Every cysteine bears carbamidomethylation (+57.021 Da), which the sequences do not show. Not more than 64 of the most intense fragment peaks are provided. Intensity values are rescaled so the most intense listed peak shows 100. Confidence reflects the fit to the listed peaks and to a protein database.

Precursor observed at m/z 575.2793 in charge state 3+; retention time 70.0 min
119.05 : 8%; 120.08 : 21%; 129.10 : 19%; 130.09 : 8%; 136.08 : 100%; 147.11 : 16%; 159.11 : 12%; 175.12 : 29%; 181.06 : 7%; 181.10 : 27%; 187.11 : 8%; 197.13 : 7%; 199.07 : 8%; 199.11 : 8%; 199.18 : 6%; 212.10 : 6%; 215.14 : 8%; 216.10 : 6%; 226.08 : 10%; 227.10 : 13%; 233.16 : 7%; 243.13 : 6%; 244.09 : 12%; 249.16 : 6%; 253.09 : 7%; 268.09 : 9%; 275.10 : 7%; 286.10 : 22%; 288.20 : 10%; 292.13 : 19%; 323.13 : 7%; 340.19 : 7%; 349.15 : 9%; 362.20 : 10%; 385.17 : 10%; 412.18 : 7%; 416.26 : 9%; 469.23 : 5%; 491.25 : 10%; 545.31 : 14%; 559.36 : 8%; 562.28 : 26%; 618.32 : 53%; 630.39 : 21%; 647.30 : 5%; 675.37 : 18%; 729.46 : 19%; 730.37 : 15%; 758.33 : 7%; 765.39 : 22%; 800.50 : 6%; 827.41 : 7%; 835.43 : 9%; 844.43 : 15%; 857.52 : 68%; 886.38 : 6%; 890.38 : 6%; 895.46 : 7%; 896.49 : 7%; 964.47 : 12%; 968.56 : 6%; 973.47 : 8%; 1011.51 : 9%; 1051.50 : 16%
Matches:
* ENPAPELENGQEQLR | firm
Modifications: none; Formula: C71H114N22O28; Calculated mass: 1722.8173 Da; Precursor error: -0.7 ppm; Intensity explained: 15%; Cleavages seen: 8 of 14
Ions assigned: y1 at 175.12, y7 at 844.43, y4 at 545.31, b2 at 244.09, b2-H2O at 226.08, y2 at 288.20, y3 at 416.26, y8 at 973.47, b3-H2O at 323.13, y7-NH3 at 827.41, b4 at 412.18, a2 at 216.10

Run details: The sample comes from Mus musculus. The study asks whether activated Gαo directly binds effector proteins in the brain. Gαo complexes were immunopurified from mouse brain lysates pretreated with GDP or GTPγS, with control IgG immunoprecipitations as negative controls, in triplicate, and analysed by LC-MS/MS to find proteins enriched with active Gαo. Sample conditions: material: whole brain lysate immunoprecipitate; treatment: anti-Gαo IP, GTPγS; dose: 100 µM nucleotide; extract: gel plug in-gel tryptic digest. The sample was digested using trypsin. Instrument | Q Exactive Plus.